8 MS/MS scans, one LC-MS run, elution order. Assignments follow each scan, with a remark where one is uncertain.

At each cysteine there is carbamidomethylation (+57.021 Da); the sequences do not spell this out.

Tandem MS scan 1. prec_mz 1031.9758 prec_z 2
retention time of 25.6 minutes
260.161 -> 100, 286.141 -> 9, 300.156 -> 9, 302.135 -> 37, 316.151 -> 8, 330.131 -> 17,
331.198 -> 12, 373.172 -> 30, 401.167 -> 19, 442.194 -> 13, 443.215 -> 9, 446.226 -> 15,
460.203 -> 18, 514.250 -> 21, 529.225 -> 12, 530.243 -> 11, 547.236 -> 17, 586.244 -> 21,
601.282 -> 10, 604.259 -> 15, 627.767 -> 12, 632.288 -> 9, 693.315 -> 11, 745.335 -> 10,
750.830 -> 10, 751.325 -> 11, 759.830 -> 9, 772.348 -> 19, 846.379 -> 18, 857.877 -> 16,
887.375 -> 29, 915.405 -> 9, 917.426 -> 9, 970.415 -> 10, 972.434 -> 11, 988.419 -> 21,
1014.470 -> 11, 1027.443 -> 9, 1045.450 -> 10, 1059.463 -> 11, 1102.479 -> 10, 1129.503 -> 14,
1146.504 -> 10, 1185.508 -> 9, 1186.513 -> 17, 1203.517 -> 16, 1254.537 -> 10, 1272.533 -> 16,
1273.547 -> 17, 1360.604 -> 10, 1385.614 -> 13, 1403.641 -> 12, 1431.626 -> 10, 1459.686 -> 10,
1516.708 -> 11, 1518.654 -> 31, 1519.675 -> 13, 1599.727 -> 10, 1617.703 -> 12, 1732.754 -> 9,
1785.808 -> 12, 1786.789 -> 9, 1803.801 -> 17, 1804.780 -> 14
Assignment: TEAASSGPADTGGTSLDVDALQ, probability 0.99
Calculated mass: 2061.9338 Da; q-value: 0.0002; Organism: Myxococcus xanthus; Measured neutral mass: 2061.937 Da; Peptide ends: one end was not made by the enzyme; Residues the ladder does not order: T1-A3, P8-A9, S15-L16, L21-Q22
Peaks accounted for:
260.161 -> 100 = y2, 286.141 -> 9 = int. VDA, 300.156 -> 9 = int. DAL, 302.135 -> 37 = b3, 316.151 -> 8 = int. SLD, 330.131 -> 17 = int. DVD,
331.198 -> 12 = y3, 373.172 -> 30 = b4, 401.167 -> 19 = int. DVDA, 442.194 -> 13 = b5-18, 443.215 -> 9 = int. LDVD, 446.226 -> 15 = y4,
460.203 -> 18 = b5, 514.250 -> 21 = ?, 529.225 -> 12 = b6-18, 530.243 -> 11 = ?, 547.236 -> 17 = b6, 586.244 -> 21 = b7-18,
601.282 -> 10 = ?, 604.259 -> 15 = b7, 627.767 -> 12 = ?, 632.288 -> 9 = ?, 693.315 -> 11 = ?, 745.335 -> 10 = ?,
750.830 -> 10 = ?, 751.325 -> 11 = ?, 759.830 -> 9 = ?, 772.348 -> 19 = b9, 846.379 -> 18 = ?, 857.877 -> 16 = ?,
887.375 -> 29 = b10, 915.405 -> 9 = ?, 917.426 -> 9 = ?, 970.415 -> 10 = b11-18, 972.434 -> 11 = ?, 988.419 -> 21 = b11,
1014.470 -> 11 = ?, 1027.443 -> 9 = b12-18, 1045.450 -> 10 = b12, 1059.463 -> 11 = ?, 1102.479 -> 10 = b13, 1129.503 -> 14 = ?,
1146.504 -> 10 = ?, 1185.508 -> 9 = b14-18, 1186.513 -> 17 = ?, 1203.517 -> 16 = b14, 1254.537 -> 10 = ?, 1272.533 -> 16 = b15-18,
1273.547 -> 17 = b15-18 iso1, 1360.604 -> 10 = ?, 1385.614 -> 13 = b16-18, 1403.641 -> 12 = b16, 1431.626 -> 10 = ?, 1459.686 -> 10 = y15,
1516.708 -> 11 = y16, 1518.654 -> 31 = b17, 1519.675 -> 13 = ?, 1599.727 -> 10 = b18-18, 1617.703 -> 12 = ?, 1732.754 -> 9 = b19,
1785.808 -> 12 = ?, 1786.789 -> 9 = ?, 1803.801 -> 17 = b20, 1804.780 -> 14 = ?

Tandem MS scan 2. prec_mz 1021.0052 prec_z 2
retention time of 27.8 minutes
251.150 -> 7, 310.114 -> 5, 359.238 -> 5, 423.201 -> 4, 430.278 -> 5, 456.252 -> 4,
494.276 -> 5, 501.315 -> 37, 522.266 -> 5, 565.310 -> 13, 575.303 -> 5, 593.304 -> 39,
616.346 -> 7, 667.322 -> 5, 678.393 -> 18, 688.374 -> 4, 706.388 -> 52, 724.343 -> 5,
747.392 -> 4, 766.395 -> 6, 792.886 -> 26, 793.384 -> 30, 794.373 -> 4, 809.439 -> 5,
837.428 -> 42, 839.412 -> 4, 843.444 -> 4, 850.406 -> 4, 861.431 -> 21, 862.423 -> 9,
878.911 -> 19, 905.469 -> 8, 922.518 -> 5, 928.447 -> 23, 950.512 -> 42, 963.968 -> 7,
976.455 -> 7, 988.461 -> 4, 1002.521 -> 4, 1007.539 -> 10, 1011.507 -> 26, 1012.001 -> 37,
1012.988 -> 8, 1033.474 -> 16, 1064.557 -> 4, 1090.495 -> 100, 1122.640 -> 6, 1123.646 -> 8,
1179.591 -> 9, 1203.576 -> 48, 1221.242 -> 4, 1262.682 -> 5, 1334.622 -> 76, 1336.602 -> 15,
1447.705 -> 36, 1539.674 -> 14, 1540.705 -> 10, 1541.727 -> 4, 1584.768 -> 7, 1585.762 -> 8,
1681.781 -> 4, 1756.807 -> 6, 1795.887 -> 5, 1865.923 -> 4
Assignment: LAVGDHLMLGGDNMDAALAR at M+1, probability 0.99
Calculated mass: 2038.9928 Da; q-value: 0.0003; Organism: Myxococcus xanthus; Measured neutral mass: 2039.996 Da (M+1 peak); Residues the ladder does not order: L18-A19
Peaks accounted for:
251.150 -> 7 = int. HL, 310.114 -> 5 = int. GDH, 359.238 -> 5 = y3, 423.201 -> 4 = int. GDHL, 430.278 -> 5 = y4, 456.252 -> 4 = b5,
494.276 -> 5 = ?, 501.315 -> 37 = y5, 522.266 -> 5 = ?, 565.310 -> 13 = a6, 575.303 -> 5 = b6-18, 593.304 -> 39 = b6,
616.346 -> 7 = y6, 667.322 -> 5 = ?, 678.393 -> 18 = a7, 688.374 -> 4 = b7-18, 706.388 -> 52 = b7, 724.343 -> 5 = y14^2,
747.392 -> 4 = y7, 766.395 -> 6 = ?, 792.886 -> 26 = y15^2, 793.384 -> 30 = y15^2 iso1, 794.373 -> 4 = ?, 809.439 -> 5 = a8,
837.428 -> 42 = b8, 839.412 -> 4 = ?, 843.444 -> 4 = ?, 850.406 -> 4 = y16^2, 861.431 -> 21 = y8, 862.423 -> 9 = ?,
878.911 -> 19 = y17^2, 905.469 -> 8 = ?, 922.518 -> 5 = a9, 928.447 -> 23 = y18^2, 950.512 -> 42 = b9, 963.968 -> 7 = y19^2,
976.455 -> 7 = y9, 988.461 -> 4 = ?, 1002.521 -> 4 = ?, 1007.539 -> 10 = b10, 1011.507 -> 26 = precursor-18^2, 1012.001 -> 37 = precursor-17^2,
1012.988 -> 8 = ?, 1033.474 -> 16 = y10, 1064.557 -> 4 = b11, 1090.495 -> 100 = y11, 1122.640 -> 6 = ?, 1123.646 -> 8 = ?,
1179.591 -> 9 = b12, 1203.576 -> 48 = y12, 1221.242 -> 4 = ?, 1262.682 -> 5 = ?, 1334.622 -> 76 = y13, 1336.602 -> 15 = ?,
1447.705 -> 36 = y14, 1539.674 -> 14 = b15, 1540.705 -> 10 = ?, 1541.727 -> 4 = ?, 1584.768 -> 7 = y15, 1585.762 -> 8 = y15 iso1,
1681.781 -> 4 = b17, 1756.807 -> 6 = y17, 1795.887 -> 5 = ?, 1865.923 -> 4 = b19

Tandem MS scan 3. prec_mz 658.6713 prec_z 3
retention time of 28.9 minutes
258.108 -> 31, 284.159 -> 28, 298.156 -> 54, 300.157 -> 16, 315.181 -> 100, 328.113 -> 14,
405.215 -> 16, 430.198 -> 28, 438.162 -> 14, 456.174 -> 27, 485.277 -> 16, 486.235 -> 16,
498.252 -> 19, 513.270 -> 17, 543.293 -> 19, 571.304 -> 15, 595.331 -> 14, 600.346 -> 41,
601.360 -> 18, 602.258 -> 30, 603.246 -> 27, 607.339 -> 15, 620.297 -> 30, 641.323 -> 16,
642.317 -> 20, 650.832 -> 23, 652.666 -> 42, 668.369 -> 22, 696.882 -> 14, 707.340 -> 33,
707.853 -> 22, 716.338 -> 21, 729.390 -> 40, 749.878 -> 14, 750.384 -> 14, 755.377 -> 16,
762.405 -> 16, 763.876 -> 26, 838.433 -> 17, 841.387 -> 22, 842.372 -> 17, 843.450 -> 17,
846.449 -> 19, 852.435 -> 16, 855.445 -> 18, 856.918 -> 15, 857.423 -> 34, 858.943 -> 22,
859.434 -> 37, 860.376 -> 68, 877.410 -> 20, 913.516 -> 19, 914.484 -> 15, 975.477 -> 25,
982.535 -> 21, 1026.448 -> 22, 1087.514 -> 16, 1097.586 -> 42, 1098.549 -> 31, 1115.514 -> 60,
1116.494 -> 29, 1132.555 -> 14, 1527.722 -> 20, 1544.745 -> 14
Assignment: QESQFKEPSALEGLWKP, probability 0.90
Calculated mass: 1972.9894 Da; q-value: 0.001; Organism: Myxococcus xanthus; Measured neutral mass: 1972.992 Da; Peptide ends: one end was not made by the enzyme; Residues the ladder does not order: Q1-E2, S3-E7, P8-S9, A10-L11, W15-P17
Peaks accounted for:
258.108 -> 31 = b2, 284.159 -> 28 = ?, 298.156 -> 54 = ?, 300.157 -> 16 = ?, 315.181 -> 100 = int. WK, 328.113 -> 14 = b3-17,
405.215 -> 16 = int. FKE, 430.198 -> 28 = b7-18^2, 438.162 -> 14 = ?, 456.174 -> 27 = b4-17, 485.277 -> 16 = ?, 486.235 -> 16 = int. EGLW,
498.252 -> 19 = int. PSALE, 513.270 -> 17 = ?, 543.293 -> 19 = ?, 571.304 -> 15 = ?, 595.331 -> 14 = ?, 600.346 -> 41 = y5,
601.360 -> 18 = ?, 602.258 -> 30 = b5-18, 603.246 -> 27 = b5-17, 607.339 -> 15 = ?, 620.297 -> 30 = ?, 641.323 -> 16 = ?,
642.317 -> 20 = ?, 650.832 -> 23 = ?, 652.666 -> 42 = precursor-18^3, 668.369 -> 22 = ?, 696.882 -> 14 = ?, 707.340 -> 33 = b13-18^2,
707.853 -> 22 = ?, 716.338 -> 21 = b13^2, 729.390 -> 40 = y6, 749.878 -> 14 = ?, 750.384 -> 14 = ?, 755.377 -> 16 = ?,
762.405 -> 16 = ?, 763.876 -> 26 = b14-18^2, 838.433 -> 17 = ?, 841.387 -> 22 = ?, 842.372 -> 17 = ?, 843.450 -> 17 = ?,
846.449 -> 19 = ?, 852.435 -> 16 = ?, 855.445 -> 18 = ?, 856.918 -> 15 = b15-18^2, 857.423 -> 34 = b15-17^2, 858.943 -> 22 = y15^2,
859.434 -> 37 = ?, 860.376 -> 68 = b7-17, 877.410 -> 20 = b7, 913.516 -> 19 = y8, 914.484 -> 15 = y16-18^2, 975.477 -> 25 = ?,
982.535 -> 21 = y9-18, 1026.448 -> 22 = ?, 1087.514 -> 16 = ?, 1097.586 -> 42 = y10, 1098.549 -> 31 = ?, 1115.514 -> 60 = b10-17,
1116.494 -> 29 = ?, 1132.555 -> 14 = ?, 1527.722 -> 20 = b14-17, 1544.745 -> 14 = b14

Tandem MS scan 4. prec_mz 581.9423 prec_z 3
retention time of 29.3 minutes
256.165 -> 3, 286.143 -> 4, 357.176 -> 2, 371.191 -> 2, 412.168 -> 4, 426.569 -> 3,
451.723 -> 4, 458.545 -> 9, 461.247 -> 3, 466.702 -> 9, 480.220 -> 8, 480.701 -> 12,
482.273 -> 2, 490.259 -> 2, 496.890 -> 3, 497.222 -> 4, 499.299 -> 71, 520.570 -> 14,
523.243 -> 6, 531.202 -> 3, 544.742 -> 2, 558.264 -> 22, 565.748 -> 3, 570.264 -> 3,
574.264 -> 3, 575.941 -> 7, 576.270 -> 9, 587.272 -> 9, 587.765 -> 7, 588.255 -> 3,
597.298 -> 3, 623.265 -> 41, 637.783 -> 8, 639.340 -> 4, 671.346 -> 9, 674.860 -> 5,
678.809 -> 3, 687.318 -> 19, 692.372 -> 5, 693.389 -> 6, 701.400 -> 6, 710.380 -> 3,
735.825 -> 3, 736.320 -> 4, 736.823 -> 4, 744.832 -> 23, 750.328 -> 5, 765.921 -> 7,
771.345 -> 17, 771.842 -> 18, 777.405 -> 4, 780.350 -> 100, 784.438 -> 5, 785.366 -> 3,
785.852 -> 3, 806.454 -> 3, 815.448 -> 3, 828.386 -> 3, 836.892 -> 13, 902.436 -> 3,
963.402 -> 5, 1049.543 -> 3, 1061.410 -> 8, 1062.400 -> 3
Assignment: ALADVWEHLGDPVQR with a calcium ion in place of two protons (+37.947 Da) (unlocalised), probability 0.90
Organism: Myxococcus xanthus; Measured neutral mass: 1742.805 Da
Peaks accounted for:
256.165 -> 3 = b3, 286.143 -> 4 = ?, 357.176 -> 2 = ?, 371.191 -> 2 = b4, 412.168 -> 4 = ?, 426.569 -> 3 = ?,
451.723 -> 4 = ?, 458.545 -> 9 = ?, 461.247 -> 3 = y8^2, 466.702 -> 9 = ?, 480.220 -> 8 = ?, 480.701 -> 12 = b8^2,
482.273 -> 2 = y4-17, 490.259 -> 2 = ?, 496.890 -> 3 = y12^3, 497.222 -> 4 = y12^3 iso1, 499.299 -> 71 = y4, 520.570 -> 14 = y13^3,
523.243 -> 6 = ?, 531.202 -> 3 = ?, 544.742 -> 2 = y9^2, 558.264 -> 22 = y14^3, 565.748 -> 3 = b10^2, 570.264 -> 3 = ?,
574.264 -> 3 = ?, 575.941 -> 7 = precursor-18^3, 576.270 -> 9 = precursor-17^3, 587.272 -> 9 = ?, 587.765 -> 7 = ?, 588.255 -> 3 = ?,
597.298 -> 3 = y5-17, 623.265 -> 41 = b11^2, 637.783 -> 8 = y10^2, 639.340 -> 4 = ?, 671.346 -> 9 = y6, 674.860 -> 5 = ?,
678.809 -> 3 = y11-17^2, 687.318 -> 19 = y11^2, 692.372 -> 5 = ?, 693.389 -> 6 = ?, 701.400 -> 6 = ?, 710.380 -> 3 = ?,
735.825 -> 3 = y12-18^2, 736.320 -> 4 = y12-17^2, 736.823 -> 4 = y12-17^2 iso1, 744.832 -> 23 = y12^2, 750.328 -> 5 = ?, 765.921 -> 7 = ?,
771.345 -> 17 = y13-18^2, 771.842 -> 18 = y13-17^2, 777.405 -> 4 = ?, 780.350 -> 100 = y13^2, 784.438 -> 5 = y7, 785.366 -> 3 = ?,
785.852 -> 3 = ?, 806.454 -> 3 = ?, 815.448 -> 3 = ?, 828.386 -> 3 = y14-17^2, 836.892 -> 13 = y14^2, 902.436 -> 3 = ?,
963.402 -> 5 = ?, 1049.543 -> 3 = ?, 1061.410 -> 8 = ?, 1062.400 -> 3 = ?

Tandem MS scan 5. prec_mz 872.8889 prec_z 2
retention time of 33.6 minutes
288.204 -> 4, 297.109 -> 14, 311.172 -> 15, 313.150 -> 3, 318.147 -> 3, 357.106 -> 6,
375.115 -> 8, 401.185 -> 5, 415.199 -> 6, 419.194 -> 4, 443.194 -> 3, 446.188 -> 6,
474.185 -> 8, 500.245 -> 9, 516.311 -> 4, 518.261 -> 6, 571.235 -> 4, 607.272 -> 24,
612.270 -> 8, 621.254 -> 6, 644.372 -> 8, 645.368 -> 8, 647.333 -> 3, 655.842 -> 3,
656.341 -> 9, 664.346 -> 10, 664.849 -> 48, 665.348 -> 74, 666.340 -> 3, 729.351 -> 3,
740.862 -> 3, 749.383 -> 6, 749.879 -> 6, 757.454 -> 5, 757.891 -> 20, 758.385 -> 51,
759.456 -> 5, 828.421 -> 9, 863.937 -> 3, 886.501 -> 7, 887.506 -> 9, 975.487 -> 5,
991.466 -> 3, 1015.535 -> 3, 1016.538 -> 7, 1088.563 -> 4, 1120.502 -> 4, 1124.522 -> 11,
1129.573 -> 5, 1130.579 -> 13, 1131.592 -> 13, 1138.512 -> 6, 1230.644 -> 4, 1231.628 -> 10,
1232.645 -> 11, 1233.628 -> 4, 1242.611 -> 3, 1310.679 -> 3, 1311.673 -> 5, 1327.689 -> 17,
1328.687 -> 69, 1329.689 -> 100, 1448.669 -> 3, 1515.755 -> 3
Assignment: DDSGVFPGYTVPNVYD, probability 0.55
Measured neutral mass: 1743.763 Da
Peaks accounted for:
288.204 -> 4 = ?, 297.109 -> 14 = y2, 311.172 -> 15 = ?, 313.150 -> 3 = ?, 318.147 -> 3 = ?, 357.106 -> 6 = b4-18,
375.115 -> 8 = b4, 401.185 -> 5 = ?, 415.199 -> 6 = ?, 419.194 -> 4 = ?, 443.194 -> 3 = ?, 446.188 -> 6 = a5,
474.185 -> 8 = b5, 500.245 -> 9 = ?, 516.311 -> 4 = ?, 518.261 -> 6 = ?, 571.235 -> 4 = ?, 607.272 -> 24 = y5,
612.270 -> 8 = ?, 621.254 -> 6 = b6, 644.372 -> 8 = ?, 645.368 -> 8 = ?, 647.333 -> 3 = ?, 655.842 -> 3 = ?,
656.341 -> 9 = ?, 664.346 -> 10 = ?, 664.849 -> 48 = ?, 665.348 -> 74 = ?, 666.340 -> 3 = ?, 729.351 -> 3 = ?,
740.862 -> 3 = ?, 749.383 -> 6 = ?, 749.879 -> 6 = ?, 757.454 -> 5 = ?, 757.891 -> 20 = ?, 758.385 -> 51 = ?,
759.456 -> 5 = ?, 828.421 -> 9 = ?, 863.937 -> 3 = ?, 886.501 -> 7 = ?, 887.506 -> 9 = ?, 975.487 -> 5 = ?,
991.466 -> 3 = ?, 1015.535 -> 3 = ?, 1016.538 -> 7 = ?, 1088.563 -> 4 = ?, 1120.502 -> 4 = b11-18, 1124.522 -> 11 = y10,
1129.573 -> 5 = ?, 1130.579 -> 13 = ?, 1131.592 -> 13 = ?, 1138.512 -> 6 = b11, 1230.644 -> 4 = ?, 1231.628 -> 10 = ?,
1232.645 -> 11 = ?, 1233.628 -> 4 = ?, 1242.611 -> 3 = ?, 1310.679 -> 3 = ?, 1311.673 -> 5 = ?, 1327.689 -> 17 = ?,
1328.687 -> 69 = ?, 1329.689 -> 100 = ?, 1448.669 -> 3 = b14, 1515.755 -> 3 = ?

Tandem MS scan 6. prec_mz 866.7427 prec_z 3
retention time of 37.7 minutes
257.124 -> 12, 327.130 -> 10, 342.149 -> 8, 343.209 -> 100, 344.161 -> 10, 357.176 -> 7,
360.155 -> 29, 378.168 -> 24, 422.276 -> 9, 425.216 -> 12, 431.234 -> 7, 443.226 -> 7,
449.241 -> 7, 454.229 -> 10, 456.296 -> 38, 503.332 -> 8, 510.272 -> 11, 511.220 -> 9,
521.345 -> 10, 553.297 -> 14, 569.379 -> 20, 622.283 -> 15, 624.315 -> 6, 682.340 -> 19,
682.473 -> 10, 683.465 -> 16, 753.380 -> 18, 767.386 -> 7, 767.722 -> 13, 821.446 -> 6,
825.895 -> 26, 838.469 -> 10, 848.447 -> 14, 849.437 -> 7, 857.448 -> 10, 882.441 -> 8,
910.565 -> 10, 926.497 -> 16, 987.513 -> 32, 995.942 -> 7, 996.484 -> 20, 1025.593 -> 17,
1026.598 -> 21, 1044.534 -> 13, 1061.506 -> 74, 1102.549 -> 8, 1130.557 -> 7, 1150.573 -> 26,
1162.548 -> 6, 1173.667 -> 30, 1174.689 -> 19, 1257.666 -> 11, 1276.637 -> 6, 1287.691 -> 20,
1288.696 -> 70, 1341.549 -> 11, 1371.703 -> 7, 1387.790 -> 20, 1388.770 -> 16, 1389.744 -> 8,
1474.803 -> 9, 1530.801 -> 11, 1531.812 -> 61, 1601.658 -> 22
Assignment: ETFVPPVKVPYPFMDNDPNEGAI and a sodium ion in place of a proton (+21.982 Da), position not fixed by the fragments, probability 0.40
Measured neutral mass: 2597.206 Da
Peaks accounted for:
257.124 -> 12 = ?, 327.130 -> 10 = ?, 342.149 -> 8 = ?, 343.209 -> 100 = ?, 344.161 -> 10 = ?, 357.176 -> 7 = ?,
360.155 -> 29 = b3-18, 378.168 -> 24 = b3, 422.276 -> 9 = ?, 425.216 -> 12 = ?, 431.234 -> 7 = ?, 443.226 -> 7 = ?,
449.241 -> 7 = ?, 454.229 -> 10 = ?, 456.296 -> 38 = ?, 503.332 -> 8 = ?, 510.272 -> 11 = ?, 511.220 -> 9 = ?,
521.345 -> 10 = ?, 553.297 -> 14 = ?, 569.379 -> 20 = ?, 622.283 -> 15 = y6, 624.315 -> 6 = ?, 682.340 -> 19 = ?,
682.473 -> 10 = ?, 683.465 -> 16 = ?, 753.380 -> 18 = ?, 767.386 -> 7 = ?, 767.722 -> 13 = ?, 821.446 -> 6 = ?,
825.895 -> 26 = ?, 838.469 -> 10 = ?, 848.447 -> 14 = ?, 849.437 -> 7 = ?, 857.448 -> 10 = ?, 882.441 -> 8 = ?,
910.565 -> 10 = ?, 926.497 -> 16 = ?, 987.513 -> 32 = ?, 995.942 -> 7 = ?, 996.484 -> 20 = ?, 1025.593 -> 17 = ?,
1026.598 -> 21 = ?, 1044.534 -> 13 = ?, 1061.506 -> 74 = y19^2, 1102.549 -> 8 = ?, 1130.557 -> 7 = ?, 1150.573 -> 26 = ?,
1162.548 -> 6 = ?, 1173.667 -> 30 = ?, 1174.689 -> 19 = ?, 1257.666 -> 11 = ?, 1276.637 -> 6 = ?, 1287.691 -> 20 = ?,
1288.696 -> 70 = ?, 1341.549 -> 11 = y12, 1371.703 -> 7 = ?, 1387.790 -> 20 = ?, 1388.770 -> 16 = ?, 1389.744 -> 8 = ?,
1474.803 -> 9 = ?, 1530.801 -> 11 = ?, 1531.812 -> 61 = ?, 1601.658 -> 22 = y14

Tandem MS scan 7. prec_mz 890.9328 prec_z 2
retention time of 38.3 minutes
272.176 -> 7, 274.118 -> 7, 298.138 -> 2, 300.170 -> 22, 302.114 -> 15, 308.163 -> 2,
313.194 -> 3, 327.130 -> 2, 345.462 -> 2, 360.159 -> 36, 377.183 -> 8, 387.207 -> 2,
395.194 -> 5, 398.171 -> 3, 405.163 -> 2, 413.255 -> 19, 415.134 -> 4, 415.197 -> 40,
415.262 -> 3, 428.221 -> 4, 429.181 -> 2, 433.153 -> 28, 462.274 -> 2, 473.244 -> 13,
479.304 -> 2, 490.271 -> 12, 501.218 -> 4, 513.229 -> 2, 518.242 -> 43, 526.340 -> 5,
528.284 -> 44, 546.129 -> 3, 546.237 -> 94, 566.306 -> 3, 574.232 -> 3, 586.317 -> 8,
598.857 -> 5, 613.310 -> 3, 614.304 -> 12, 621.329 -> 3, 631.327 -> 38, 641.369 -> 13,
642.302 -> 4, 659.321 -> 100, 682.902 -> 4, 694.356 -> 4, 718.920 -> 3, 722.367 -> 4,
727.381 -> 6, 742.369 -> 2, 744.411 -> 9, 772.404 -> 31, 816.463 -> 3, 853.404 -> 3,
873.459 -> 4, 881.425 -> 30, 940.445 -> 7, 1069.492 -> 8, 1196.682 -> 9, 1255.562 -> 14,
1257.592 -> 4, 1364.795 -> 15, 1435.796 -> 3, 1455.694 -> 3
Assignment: QPVSLWESMTMPFAR at M+1, probability 0.70 or QPVSLWEAM[+15.9949]TMPFAR at M+1, probability 0.20
Different peptides fit this precursor.
Measured neutral mass: 1779.851 Da (M+1 peak)
Peaks accounted for (top candidate):
272.176 -> 7 = ?, 274.118 -> 7 = ?, 298.138 -> 2 = ?, 300.170 -> 22 = ?, 302.114 -> 15 = ?, 308.163 -> 2 = b3-17,
313.194 -> 3 = ?, 327.130 -> 2 = ?, 345.462 -> 2 = ?, 360.159 -> 36 = ?, 377.183 -> 8 = ?, 387.207 -> 2 = ?,
395.194 -> 5 = b4-17, 398.171 -> 3 = ?, 405.163 -> 2 = ?, 413.255 -> 19 = ?, 415.134 -> 4 = ?, 415.197 -> 40 = ?,
415.262 -> 3 = ?, 428.221 -> 4 = ?, 429.181 -> 2 = ?, 433.153 -> 28 = ?, 462.274 -> 2 = ?, 473.244 -> 13 = y4-17,
479.304 -> 2 = ?, 490.271 -> 12 = y4, 501.218 -> 4 = ?, 513.229 -> 2 = ?, 518.242 -> 43 = ?, 526.340 -> 5 = ?,
528.284 -> 44 = ?, 546.129 -> 3 = ?, 546.237 -> 94 = ?, 566.306 -> 3 = ?, 574.232 -> 3 = ?, 586.317 -> 8 = ?,
598.857 -> 5 = ?, 613.310 -> 3 = ?, 614.304 -> 12 = ?, 621.329 -> 3 = y5, 631.327 -> 38 = ?, 641.369 -> 13 = ?,
642.302 -> 4 = ?, 659.321 -> 100 = ?, 682.902 -> 4 = ?, 694.356 -> 4 = b6-17, 718.920 -> 3 = ?, 722.367 -> 4 = y6,
727.381 -> 6 = ?, 742.369 -> 2 = ?, 744.411 -> 9 = ?, 772.404 -> 31 = ?, 816.463 -> 3 = ?, 853.404 -> 3 = y7,
873.459 -> 4 = ?, 881.425 -> 30 = precursor-18^2, 940.445 -> 7 = y8, 1069.492 -> 8 = y9, 1196.682 -> 9 = ?, 1255.562 -> 14 = y10,
1257.592 -> 4 = ?, 1364.795 -> 15 = ?, 1435.796 -> 3 = ?, 1455.694 -> 3 = y12

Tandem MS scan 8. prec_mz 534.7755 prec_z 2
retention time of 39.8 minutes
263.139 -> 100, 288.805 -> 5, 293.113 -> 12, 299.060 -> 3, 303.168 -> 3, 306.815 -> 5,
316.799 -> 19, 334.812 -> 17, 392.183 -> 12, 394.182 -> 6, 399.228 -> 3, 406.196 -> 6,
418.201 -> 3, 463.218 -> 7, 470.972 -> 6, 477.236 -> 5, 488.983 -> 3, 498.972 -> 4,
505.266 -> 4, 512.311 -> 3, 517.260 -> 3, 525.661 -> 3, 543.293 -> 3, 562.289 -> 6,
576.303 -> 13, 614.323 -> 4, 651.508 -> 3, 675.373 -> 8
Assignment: VAIYEVMPF, probability 0.60
Measured neutral mass: 1067.536 Da
Peaks accounted for:
263.139 -> 100 = y2, 288.805 -> 5 = ?, 293.113 -> 12 = int. YE, 299.060 -> 3 = ?, 303.168 -> 3 = ?, 306.815 -> 5 = ?,
316.799 -> 19 = ?, 334.812 -> 17 = ?, 392.183 -> 12 = int. YEV, 394.182 -> 6 = y3, 399.228 -> 3 = ?, 406.196 -> 6 = int. IYE,
418.201 -> 3 = ?, 463.218 -> 7 = ?, 470.972 -> 6 = ?, 477.236 -> 5 = int. AIYE, 488.983 -> 3 = ?, 498.972 -> 4 = ?,
505.266 -> 4 = int. IYEV, 512.311 -> 3 = ?, 517.260 -> 3 = ?, 525.661 -> 3 = ?, 543.293 -> 3 = ?, 562.289 -> 6 = ?,
576.303 -> 13 = b5, 614.323 -> 4 = ?, 651.508 -> 3 = ?, 675.373 -> 8 = b6

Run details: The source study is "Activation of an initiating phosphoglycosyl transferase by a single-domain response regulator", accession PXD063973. The sample was obtained from Myxococcus xanthus DK 1622. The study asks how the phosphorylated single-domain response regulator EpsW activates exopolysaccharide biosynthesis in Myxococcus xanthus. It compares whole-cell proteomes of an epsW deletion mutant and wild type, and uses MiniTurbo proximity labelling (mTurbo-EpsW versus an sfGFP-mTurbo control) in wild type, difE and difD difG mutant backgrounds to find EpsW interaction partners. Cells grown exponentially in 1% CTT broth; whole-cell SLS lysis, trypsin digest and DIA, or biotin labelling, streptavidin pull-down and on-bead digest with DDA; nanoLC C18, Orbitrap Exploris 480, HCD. Sample details: strain: DK1622 background; material: cells. Cleavage enzyme: trypsin. Run on Orbitrap Exploris 480, fragmented with HCD.